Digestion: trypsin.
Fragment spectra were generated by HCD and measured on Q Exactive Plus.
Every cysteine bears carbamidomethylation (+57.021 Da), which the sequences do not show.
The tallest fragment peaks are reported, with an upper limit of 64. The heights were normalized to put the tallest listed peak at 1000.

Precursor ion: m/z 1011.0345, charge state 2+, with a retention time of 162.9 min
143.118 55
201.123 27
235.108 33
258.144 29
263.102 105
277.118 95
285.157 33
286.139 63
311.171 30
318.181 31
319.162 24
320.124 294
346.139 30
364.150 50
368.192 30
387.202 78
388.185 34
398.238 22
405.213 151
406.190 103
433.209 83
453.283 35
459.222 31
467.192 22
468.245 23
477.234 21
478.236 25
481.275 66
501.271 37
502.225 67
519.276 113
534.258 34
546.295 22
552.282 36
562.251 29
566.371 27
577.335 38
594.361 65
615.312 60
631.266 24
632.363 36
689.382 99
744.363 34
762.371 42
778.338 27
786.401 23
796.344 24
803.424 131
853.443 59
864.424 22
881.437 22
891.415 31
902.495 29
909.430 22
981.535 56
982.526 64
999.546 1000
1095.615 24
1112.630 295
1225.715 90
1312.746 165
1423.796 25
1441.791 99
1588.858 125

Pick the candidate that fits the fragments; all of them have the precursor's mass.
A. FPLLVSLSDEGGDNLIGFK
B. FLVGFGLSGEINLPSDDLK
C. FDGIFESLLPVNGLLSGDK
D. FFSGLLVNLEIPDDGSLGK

The answer is C. Ion types: b and y; matched: 0 for A, 0 for B, 18 for C and 1 for D.

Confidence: very high
Matched peaks:
999.546,y10+
1112.630,y11+
320.124,b3+
1312.746,y13+
405.213,a4+
803.424,y8+
1588.858,y15+
519.276,y5+
263.102,b2+
406.190,y4+
689.382,y7+
1441.791,y14+
277.118,internal FE
1225.715,y12+
433.209,b4+
481.275,internal PVNGL
594.361,internal PVNGLL
982.526,y10-NH3+
286.139,internal DGI
981.535,y10-H2O+
364.150,internal FES
501.271,y5-H2O+
632.363,y6+
388.185,y4-H2O+
235.108,a2+
285.157,internal NGL
318.181,internal GIF
891.415,b8-H2O+
311.171,internal PVN
346.139,internal FES-H2O
368.192,internal PVNG
902.495,y9+
258.144,internal LSG
201.123,internal SL
778.338,b7-H2O+
319.162,y3+
796.344,b7+
786.401,y8-NH3+
881.437,a8+
398.238,internal NGLL
909.430,b8+
477.234,internal IFES